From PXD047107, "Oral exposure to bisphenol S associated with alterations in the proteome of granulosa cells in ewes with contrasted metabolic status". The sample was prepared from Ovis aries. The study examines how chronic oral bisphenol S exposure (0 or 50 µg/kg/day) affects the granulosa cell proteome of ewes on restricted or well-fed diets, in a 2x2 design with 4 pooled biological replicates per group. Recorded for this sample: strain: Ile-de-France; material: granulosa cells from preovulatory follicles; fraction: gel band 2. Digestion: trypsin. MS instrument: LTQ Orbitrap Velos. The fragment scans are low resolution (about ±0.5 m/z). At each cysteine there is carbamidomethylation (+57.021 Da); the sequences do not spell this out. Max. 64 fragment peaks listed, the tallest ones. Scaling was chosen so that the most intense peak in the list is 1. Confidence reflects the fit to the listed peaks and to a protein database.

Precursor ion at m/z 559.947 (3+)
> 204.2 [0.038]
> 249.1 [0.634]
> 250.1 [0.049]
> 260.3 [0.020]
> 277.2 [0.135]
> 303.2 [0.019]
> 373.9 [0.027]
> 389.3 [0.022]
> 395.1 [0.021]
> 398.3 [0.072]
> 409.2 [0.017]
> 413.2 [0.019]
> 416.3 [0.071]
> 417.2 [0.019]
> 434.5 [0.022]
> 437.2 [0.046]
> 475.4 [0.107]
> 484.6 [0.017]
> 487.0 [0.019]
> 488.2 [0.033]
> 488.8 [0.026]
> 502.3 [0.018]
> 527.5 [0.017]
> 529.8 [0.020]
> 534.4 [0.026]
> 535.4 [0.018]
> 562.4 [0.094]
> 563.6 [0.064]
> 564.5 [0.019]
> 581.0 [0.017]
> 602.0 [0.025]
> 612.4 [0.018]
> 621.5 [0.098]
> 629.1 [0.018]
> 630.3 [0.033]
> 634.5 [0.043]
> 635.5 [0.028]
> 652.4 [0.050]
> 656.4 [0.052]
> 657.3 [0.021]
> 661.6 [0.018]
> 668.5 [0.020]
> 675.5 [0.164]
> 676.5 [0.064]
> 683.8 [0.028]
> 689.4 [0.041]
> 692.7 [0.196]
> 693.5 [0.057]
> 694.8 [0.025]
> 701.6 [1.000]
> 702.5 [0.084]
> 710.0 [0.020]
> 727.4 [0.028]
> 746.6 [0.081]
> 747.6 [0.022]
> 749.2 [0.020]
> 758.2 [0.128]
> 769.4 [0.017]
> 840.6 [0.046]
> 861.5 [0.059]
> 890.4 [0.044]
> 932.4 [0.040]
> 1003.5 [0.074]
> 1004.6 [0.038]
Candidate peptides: {"YICDHQDALSSKLK": "99%"}
Modifications: only the fixed ones; Elemental formula: C72H116N20O24S; Theoretical neutral mass: 1676.8192 Da; Intensity explained: 69%; Observed mass: 1676.819 Da
What each peak is:
> 204.2 [0.038] <?>
> 249.1 [0.634] <a2>
> 250.1 [0.049] <?>
> 260.3 [0.020] <?>
> 277.2 [0.135] <b2>
> 303.2 [0.019] <?>
> 373.9 [0.027] <y7^2+>
> 389.3 [0.022] <?>
> 395.1 [0.021] <?>
> 398.3 [0.072] <?>
> 409.2 [0.017] <?>
> 413.2 [0.019] <?>
> 416.3 [0.071] <?>
> 417.2 [0.019] <?>
> 434.5 [0.022] <?>
> 437.2 [0.046] <b3>
> 475.4 [0.107] <y4>
> 484.6 [0.017] <?>
> 487.0 [0.019] <?>
> 488.2 [0.033] <?>
> 488.8 [0.026] <?>
> 502.3 [0.018] <?>
> 527.5 [0.017] <?>
> 529.8 [0.020] <?>
> 534.4 [0.026] <?>
> 535.4 [0.018] <?>
> 562.4 [0.094] <y5>
> 563.6 [0.064] <?>
> 564.5 [0.019] <?>
> 581.0 [0.017] <?>
> 602.0 [0.025] <?>
> 612.4 [0.018] <?>
> 621.5 [0.098] <y11^2+>
> 629.1 [0.018] <?>
> 630.3 [0.033] <?>
> 634.5 [0.043] <?>
> 635.5 [0.028] <?>
> 652.4 [0.050] <?>
> 656.4 [0.052] <?>
> 657.3 [0.021] <?>
> 661.6 [0.018] <?>
> 668.5 [0.020] <?>
> 675.5 [0.164] <y6>
> 676.5 [0.064] <y6 isotope>
> 683.8 [0.028] <?>
> 689.4 [0.041] <b5>
> 692.7 [0.196] <y12-H2O^2+>
> 693.5 [0.057] <?>
> 694.8 [0.025] <?>
> 701.6 [1.000] <y12^2+>
> 702.5 [0.084] <?>
> 710.0 [0.020] <b12^2+>
> 727.4 [0.028] <?>
> 746.6 [0.081] <y7>
> 747.6 [0.022] <y7 isotope>
> 749.2 [0.020] <?>
> 758.2 [0.128] <y13^2+>
> 769.4 [0.017] <?>
> 840.6 [0.046] <?>
> 861.5 [0.059] <y8>
> 890.4 [0.044] <?>
> 932.4 [0.040] <b7>
> 1003.5 [0.074] <b8>
> 1004.6 [0.038] <b8 isotope>